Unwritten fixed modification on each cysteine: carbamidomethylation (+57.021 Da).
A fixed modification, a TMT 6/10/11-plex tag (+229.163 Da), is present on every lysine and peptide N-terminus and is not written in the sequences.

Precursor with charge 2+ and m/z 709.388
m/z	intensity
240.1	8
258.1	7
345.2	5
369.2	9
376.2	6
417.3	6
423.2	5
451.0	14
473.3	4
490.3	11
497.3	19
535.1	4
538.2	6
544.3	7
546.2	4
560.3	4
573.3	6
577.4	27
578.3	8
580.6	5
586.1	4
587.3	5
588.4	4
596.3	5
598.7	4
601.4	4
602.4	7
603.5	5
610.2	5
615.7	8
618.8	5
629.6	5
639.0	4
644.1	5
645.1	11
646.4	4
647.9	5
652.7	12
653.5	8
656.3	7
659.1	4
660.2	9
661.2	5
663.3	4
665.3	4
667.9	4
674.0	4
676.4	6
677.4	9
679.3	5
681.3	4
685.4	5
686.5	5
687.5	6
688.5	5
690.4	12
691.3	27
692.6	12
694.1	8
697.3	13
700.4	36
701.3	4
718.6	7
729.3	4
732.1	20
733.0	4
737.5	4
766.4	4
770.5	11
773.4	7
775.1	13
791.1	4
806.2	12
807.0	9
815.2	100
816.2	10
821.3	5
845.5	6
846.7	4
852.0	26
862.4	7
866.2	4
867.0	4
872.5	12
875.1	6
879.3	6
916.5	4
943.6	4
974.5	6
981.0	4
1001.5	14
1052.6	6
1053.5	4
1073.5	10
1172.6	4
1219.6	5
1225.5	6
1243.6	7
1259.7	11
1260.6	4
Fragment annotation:
  417.3 y3 +LER
  546.2 y4 +E
  645.1 y5 +V
  845.5 y7 +SL
  974.5 y8 +E
  1073.5 y9 +V
  345.2 b1 +D
  573.3 b3 +VE
  660.2 b4 +S
  773.4 b5 +L
  872.5 b6 +V
  1001.5 b7 +E
  1243.6 b9 +LE
  700.4 parent-H2O^2+
Proposed peptide: DVESLVELER
Certainty: 90%
Modifications: only the fixed ones
Chemical formula: C58[13C]4H105N14[15N]O22
Cleavages seen: 8 of 9
Observed mass: 1416.761 Da

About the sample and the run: Sample: Rattus norvegicus. Conditions of this sample: strain: Han Wistar (RjHan:WI); time: 12 weeks on diet; diet: CDAA and CSAA animals mixed in one TMT plex. Proteins were digested with trypsin. The instrument in this experiment was Orbitrap Fusion Lumos; ions were fragmented by CID. Fragments were measured at unit resolution, so match them within 0.5 m/z.